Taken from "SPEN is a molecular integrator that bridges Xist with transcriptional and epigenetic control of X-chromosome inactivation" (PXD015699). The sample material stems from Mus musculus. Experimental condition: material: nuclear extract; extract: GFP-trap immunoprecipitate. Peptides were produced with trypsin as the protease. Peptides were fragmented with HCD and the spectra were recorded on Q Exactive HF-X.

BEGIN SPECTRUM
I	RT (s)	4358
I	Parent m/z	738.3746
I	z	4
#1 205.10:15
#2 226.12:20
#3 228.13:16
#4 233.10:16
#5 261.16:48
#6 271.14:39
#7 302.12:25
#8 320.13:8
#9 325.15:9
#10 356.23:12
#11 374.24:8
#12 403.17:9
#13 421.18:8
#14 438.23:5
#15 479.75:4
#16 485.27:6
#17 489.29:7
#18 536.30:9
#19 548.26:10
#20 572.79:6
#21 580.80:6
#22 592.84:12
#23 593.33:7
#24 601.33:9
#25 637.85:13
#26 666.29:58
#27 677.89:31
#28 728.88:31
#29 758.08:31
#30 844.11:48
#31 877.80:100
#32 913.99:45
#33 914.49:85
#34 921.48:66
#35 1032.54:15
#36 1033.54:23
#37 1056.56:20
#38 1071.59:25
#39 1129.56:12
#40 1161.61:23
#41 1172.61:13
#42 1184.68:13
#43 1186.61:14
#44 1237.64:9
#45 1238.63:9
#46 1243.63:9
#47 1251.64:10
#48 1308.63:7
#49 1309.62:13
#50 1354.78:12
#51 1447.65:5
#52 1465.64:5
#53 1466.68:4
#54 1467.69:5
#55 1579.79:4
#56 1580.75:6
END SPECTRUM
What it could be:
#1 TSMTEEYRVPDGMVGLIIGRGGEQINK, probability 90%
PTMs: none
Monoisotopic mass: 2949.4688 Da
Backbone bonds with an ion: 10 of 26
Fragment ions:
mz,ion
205.10,internal-MT-CO
228.13,internal-IN
233.10,internal-MT
261.16,y2
302.12,b3-H2O
320.13,b3
374.24,y3
403.17,b4-H2O
421.18,b4
479.75,y9++
485.27,y4-NH3
536.30,y10++
592.84,y11++
677.89,y13++
758.08,y21+++
844.11,y23+++
877.80,y24+++
921.48,y25+++
1071.59,y10
1184.68,y11
1354.78,y13